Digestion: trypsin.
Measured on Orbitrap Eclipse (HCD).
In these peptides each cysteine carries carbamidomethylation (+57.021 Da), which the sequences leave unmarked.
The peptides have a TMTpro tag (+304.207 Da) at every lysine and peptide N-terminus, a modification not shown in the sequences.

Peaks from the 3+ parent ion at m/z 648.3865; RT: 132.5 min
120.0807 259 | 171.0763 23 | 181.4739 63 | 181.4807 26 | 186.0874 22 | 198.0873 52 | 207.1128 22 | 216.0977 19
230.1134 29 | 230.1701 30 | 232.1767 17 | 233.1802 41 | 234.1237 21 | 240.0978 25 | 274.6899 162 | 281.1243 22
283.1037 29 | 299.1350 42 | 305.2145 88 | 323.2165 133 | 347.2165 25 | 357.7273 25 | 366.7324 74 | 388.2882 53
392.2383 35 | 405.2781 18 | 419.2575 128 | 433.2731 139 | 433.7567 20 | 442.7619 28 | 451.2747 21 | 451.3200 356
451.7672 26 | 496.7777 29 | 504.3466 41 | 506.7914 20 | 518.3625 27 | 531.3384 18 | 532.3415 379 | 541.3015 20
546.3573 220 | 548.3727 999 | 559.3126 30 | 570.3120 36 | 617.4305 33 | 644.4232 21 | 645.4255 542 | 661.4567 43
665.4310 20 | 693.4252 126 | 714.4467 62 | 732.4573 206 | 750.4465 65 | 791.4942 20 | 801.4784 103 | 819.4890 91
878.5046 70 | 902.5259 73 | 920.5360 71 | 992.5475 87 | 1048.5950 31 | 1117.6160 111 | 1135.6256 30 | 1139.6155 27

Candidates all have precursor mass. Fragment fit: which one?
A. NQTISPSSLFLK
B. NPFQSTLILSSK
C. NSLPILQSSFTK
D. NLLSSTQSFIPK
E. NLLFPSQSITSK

Candidate D.

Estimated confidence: 99%
Fragment matches:
mz,ion
120.0807,F immonium
198.0873,internal QS-18
216.0977,internal QS
230.1134,internal TQ
274.6899,y2^2
305.2145,intact tag
419.2575,b1
451.3200,y1
504.3466,a2
532.3415,b2
548.3727,y2
617.4305,a3
645.4255,b3
661.4567,y3
714.4467,b4-18
732.4573,b4
791.4942,y4-17
801.4784,b5-18
819.4890,b5
902.5259,b6-18
920.5360,b6
1048.5950,b7
1117.6160,b8-18
1135.6256,b8